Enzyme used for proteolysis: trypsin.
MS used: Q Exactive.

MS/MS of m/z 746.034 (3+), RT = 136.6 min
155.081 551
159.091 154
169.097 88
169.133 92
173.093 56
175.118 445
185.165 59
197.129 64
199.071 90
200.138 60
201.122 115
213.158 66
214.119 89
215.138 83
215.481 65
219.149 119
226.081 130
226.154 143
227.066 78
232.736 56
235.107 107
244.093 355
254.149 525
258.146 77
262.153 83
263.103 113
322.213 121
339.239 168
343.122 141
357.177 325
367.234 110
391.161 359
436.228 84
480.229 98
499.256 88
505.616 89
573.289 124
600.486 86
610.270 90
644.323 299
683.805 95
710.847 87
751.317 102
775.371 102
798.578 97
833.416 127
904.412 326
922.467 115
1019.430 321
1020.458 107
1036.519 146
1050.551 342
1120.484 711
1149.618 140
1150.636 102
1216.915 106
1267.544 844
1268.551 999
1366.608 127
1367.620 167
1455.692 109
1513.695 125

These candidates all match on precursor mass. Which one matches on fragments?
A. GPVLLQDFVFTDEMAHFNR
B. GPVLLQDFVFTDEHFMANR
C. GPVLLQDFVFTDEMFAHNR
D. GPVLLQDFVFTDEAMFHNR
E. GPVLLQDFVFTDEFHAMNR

Which one? A, GPVLLQDFVFTDEMAHFNR.

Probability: 99%
Peak identities:
155.08 b2
169.13 internal-PV-CO
175.12 y1
185.17 internal-VL-CO
197.13 internal-PV
213.16 internal-VL
226.15 a3
235.11 internal-DF-CO
244.09 internal-QD
254.15 b3
263.10 internal-DF
339.24 a4
357.18 internal-LQD
367.23 b4
391.16 internal-QDF
436.23 y3
573.29 y4
644.32 y5
683.81 y11(2+)
775.37 y6
904.41 y7
1019.43 y8
1120.48 y9
1267.54 y10
1268.55 y10 isotope
1366.61 y11
1367.62 y11 isotope
1513.70 y12